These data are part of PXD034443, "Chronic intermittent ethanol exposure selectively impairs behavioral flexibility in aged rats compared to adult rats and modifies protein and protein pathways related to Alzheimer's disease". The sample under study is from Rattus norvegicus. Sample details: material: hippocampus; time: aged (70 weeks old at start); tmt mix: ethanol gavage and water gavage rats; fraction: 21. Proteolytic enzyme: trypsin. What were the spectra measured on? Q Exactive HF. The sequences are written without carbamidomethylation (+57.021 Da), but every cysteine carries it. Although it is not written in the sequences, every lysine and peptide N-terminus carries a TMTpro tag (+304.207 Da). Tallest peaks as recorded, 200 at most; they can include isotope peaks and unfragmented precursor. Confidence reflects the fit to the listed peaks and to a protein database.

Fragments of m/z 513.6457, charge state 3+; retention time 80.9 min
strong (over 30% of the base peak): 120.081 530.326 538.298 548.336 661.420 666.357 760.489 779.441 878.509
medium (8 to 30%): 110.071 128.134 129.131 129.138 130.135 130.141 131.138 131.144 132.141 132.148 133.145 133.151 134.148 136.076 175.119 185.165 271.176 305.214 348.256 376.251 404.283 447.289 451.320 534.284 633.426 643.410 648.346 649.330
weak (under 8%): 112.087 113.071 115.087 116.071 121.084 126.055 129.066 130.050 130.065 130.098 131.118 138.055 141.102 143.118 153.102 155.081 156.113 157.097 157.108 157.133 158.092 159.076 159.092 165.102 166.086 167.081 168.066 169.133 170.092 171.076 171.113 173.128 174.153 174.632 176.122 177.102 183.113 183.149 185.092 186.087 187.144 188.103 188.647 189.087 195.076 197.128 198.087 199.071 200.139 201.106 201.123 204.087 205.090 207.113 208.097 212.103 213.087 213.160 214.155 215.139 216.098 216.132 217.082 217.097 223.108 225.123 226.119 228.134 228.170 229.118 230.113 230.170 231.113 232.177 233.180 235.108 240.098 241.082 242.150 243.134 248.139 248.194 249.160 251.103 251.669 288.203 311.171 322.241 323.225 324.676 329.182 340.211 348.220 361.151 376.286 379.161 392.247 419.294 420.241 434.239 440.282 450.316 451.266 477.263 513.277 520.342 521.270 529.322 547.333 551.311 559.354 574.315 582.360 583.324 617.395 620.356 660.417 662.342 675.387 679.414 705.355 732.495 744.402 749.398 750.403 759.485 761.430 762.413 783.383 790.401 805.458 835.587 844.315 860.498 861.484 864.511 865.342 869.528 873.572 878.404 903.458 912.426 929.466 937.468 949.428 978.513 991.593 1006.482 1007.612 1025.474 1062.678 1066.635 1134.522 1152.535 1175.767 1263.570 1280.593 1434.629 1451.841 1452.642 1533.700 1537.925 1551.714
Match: AATIVLQSYLR (confidence 0.99)
Precursor error: +0.0 ppm
Intensity explained: 75%
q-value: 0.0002
Precursor neutral mass: 1537.915 Da
Matched peaks: 175.119 y1 +R, 288.203 y2 +L, 451.266 y3 +Y, 538.298 y4 +S, 666.357 y5 +Q, 779.441 y6 +L, 878.509 y7 +V, 991.593 y8 +I, 376.251 b1 +A, 447.289 b2 +A, 548.336 b3 +T, 661.420 b4 +I, 760.489 b5 +V, 873.572 b6 +L, 157.108 y1-H2O, 158.092 y1-NH3, 271.176 y2-NH3, 434.239 y3-NH3, 521.270 y4-NH3, 648.346 y5-H2O, 649.330 y5-NH3, 324.676 y5-H2O^2, 761.430 y6-H2O, 762.413 y6-NH3, 860.498 y7-H2O, 861.484 y7-NH3, 530.326 b3-H2O, 643.410 b4-H2O, 348.256 a1, 419.294 a2, 520.342 a3, 633.426 a4, 732.495 a5, 185.165 int IV-CO, 187.144 int TI-CO, 188.103 int QS-CO, 197.128 int TI-H2O, 198.087 int QS-H2O, 213.160 int IV, 214.155 int LQ-CO, 215.139 int TI, 216.098 int QS, 223.108 int SY-CO, 242.150 int LQ, 251.103 int SY, 311.171 int LQS-H2O, 329.182 int LQS, 361.151 int QSY-H2O, 379.161 int QSY, 112.087 imm R-NH3, 136.076 imm Y, 305.214 tag ion, 128.134 reporter ion, 129.131 reporter ion, 129.138 reporter ion, 130.135 reporter ion, 130.141 reporter ion, 131.138 reporter ion, 131.144 reporter ion, 132.141 reporter ion, 132.148 reporter ion, 133.145 reporter ion, 133.151 reporter ion, 134.148 reporter ion, 176.122 y1 isotope